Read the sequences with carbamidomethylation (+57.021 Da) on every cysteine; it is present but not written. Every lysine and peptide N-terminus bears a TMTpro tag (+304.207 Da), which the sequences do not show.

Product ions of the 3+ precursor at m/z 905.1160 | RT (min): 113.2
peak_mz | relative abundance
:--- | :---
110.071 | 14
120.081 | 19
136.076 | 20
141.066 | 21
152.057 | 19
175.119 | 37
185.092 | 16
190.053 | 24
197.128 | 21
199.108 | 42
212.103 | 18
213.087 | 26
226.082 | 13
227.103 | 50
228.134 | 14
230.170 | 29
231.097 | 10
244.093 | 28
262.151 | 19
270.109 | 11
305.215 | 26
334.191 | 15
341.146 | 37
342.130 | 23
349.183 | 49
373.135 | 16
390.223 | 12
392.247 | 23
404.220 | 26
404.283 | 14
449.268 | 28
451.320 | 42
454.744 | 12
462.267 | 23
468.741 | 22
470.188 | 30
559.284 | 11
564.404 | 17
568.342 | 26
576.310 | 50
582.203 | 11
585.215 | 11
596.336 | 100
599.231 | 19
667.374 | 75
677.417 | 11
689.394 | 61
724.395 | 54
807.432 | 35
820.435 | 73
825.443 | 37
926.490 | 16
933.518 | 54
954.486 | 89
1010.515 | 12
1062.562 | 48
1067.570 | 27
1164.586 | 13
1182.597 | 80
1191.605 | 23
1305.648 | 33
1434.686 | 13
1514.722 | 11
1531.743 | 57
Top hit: SGFAGTEIDPENEELMLNISSR
Confidence in the match: 0.99
Mods: only the fixed ones
Monoisotopic mass: 2712.3237 Da
Mass error: +0.9 ppm
Share of listed intensity explained: 80%
Bond coverage: 21 of 21
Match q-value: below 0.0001
From protein: A-kinase anchor protein 9 (AKAP9, Q99996)
Residues: 1828-1849
Taxon: Homo sapiens
Observed mass: 2712.326 Da
Annotated peaks: 120.081 is imm F | 175.119 is y1+ | 185.092 is internal DP-CO | 199.108 is internal PE-CO | 213.087 is internal DP | 226.082 is internal EN-H2O | 227.103 is internal PE | 228.134 is internal LN | 231.097 is internal TE | 244.093 is internal EN | 262.151 is y2+ | 305.215 is tag ion | 341.146 is internal PEN | 342.130 is internal DPE | 349.183 is y3+ | 373.135 is internal ENE | 392.247 is b1+ | 449.268 is b2+ | 462.267 is y4+ | 470.188 is internal PENE | 559.284 is y5-NH3+ | 568.342 is a3+ | 576.310 is y5+ | 596.336 is b3+ | 599.231 is internal PENEE | 667.374 is b4+ | 689.394 is y6+ | 724.395 is b5+ | 807.432 is b6-H2O+ | 820.435 is y7+ | 825.443 is b6+ | 926.490 is a7+ | 933.518 is y8+ | 954.486 is b7+ | 1062.562 is y9+ | 1067.570 is b8+ | 1164.586 is b9-H2O+ | 1182.597 is b9+ | 1191.605 is y10+ | 1305.648 is y11+ | 1434.686 is y12+ | 1514.722 is y13-NH3+ | 1531.743 is y13+

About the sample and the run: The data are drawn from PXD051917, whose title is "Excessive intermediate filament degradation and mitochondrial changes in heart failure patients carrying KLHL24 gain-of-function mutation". The analysed material came from Homo sapiens. Protease for the digest: trypsin. Fragmentation: HCD; instrument: Orbitrap Exploris 480.